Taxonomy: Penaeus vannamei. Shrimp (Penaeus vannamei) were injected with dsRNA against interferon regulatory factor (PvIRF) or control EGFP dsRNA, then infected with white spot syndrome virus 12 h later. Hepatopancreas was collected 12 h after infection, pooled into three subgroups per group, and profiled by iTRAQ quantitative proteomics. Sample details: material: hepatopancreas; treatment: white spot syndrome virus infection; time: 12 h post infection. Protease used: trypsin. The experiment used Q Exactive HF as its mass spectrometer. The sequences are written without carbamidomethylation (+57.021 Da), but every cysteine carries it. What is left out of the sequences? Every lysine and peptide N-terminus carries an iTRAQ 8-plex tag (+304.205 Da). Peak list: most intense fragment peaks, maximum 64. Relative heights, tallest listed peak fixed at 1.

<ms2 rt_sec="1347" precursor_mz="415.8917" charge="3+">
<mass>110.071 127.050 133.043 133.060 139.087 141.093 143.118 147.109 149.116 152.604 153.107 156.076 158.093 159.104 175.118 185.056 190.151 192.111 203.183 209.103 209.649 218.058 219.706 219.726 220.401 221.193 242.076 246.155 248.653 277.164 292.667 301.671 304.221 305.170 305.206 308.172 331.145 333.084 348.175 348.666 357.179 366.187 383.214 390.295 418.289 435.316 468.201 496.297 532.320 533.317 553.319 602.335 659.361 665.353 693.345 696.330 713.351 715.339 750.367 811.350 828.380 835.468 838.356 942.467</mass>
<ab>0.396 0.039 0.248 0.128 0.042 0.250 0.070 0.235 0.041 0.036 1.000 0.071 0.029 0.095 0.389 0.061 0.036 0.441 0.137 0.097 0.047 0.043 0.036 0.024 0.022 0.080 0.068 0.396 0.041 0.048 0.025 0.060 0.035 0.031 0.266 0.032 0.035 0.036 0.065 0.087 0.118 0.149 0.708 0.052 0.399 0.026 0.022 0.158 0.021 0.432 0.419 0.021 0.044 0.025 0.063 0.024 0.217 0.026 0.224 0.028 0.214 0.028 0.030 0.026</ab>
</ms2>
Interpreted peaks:
y1: 175.12
y2: 246.16
y3: 383.21
y3^2: 192.11
y4: 496.30
y4^2: 248.65
y5: 553.32
y5^2: 277.16
y6: 713.35
y6^2: 357.18
y7: 828.38
b2: 533.32
b3: 693.35
b4: 750.37
y1-NH3: 158.09
y3-NH3: 366.19
y6-NH3: 696.33
y6-NH3^2: 348.67
y7-NH3: 811.35
a3: 665.35
internal HA: 209.10
internal CG: 218.06
internal GIH: 308.17
internal CGI: 331.15
internal DCG: 333.08
internal CGIH: 468.20
imm H: 110.07
imm C(cam): 133.04
Proposed sequence: IDCGIHAR 99%
Modified residues: only the fixed ones; Error: -5.6 ppm; Explained intensity: 58%; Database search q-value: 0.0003; Cleavage: one end was not made by the enzyme; Order taken from the database: none